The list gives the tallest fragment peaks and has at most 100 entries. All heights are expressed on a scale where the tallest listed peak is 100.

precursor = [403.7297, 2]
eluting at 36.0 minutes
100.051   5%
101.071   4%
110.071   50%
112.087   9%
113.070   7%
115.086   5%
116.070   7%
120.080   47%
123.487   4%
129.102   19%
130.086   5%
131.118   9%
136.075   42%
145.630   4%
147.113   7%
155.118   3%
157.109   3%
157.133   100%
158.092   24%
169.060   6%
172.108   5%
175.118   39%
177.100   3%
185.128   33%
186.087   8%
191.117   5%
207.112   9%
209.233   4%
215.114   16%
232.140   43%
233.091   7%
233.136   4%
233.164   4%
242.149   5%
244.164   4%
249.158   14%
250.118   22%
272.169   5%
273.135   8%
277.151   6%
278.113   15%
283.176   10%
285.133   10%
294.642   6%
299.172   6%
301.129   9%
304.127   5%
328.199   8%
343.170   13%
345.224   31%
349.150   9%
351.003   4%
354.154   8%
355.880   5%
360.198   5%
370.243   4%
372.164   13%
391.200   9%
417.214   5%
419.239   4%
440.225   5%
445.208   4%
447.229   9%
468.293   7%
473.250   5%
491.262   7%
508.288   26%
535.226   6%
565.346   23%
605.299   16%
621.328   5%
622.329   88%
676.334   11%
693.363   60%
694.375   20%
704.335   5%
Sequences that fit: {"LANYIGR": "99%"}
Chemical formula: C36H59N11O10
Precursor mass error: +0.3 ppm
Matched intensity: 57%
Backbone bonds with an ion: 6 of 6
Source protein: 60S ribosome subunit biogenesis protein NIP7 (DASC09_033230, A0AAV5QPA8)
Neutral mass: 805.445 Da
Residues whose order the peaks leave open: none
What each peak is: imm. R-NH3 112.087 | imm. Y 136.075 | y1-H2O 157.109 | a2 157.133 | y1-NH3 158.092 | y1 175.118 | b2 185.128 | internal AN 186.087 | y2-NH3 215.114 | y2 232.140 | internal NY-CO 250.118 | internal NY 278.113 | b3 299.172 | y3-NH3 328.199 | y3 345.224 | internal ANY 349.150 | b4-NH3 445.208 | y4-NH3 491.262 | y4 508.288 | y5-NH3 605.299 | y5 622.329 | y6-NH3 676.334 | y6 693.363

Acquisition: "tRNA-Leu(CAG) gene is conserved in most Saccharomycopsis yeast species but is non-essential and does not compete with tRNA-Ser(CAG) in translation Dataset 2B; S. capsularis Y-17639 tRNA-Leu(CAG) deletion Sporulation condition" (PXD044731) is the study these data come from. Source species: Saccharomycopsis capsularis. Recorded for this sample: strain: NRRL Y-17639; genotype: tRNA-Leu(CAG) deletion; material: cells; treatment: sporulation condition; medium: YM agar; time: 24 days at 25 °C. The proteins were cleaved with trypsin. Instrument and fragmentation method: Q Exactive, HCD.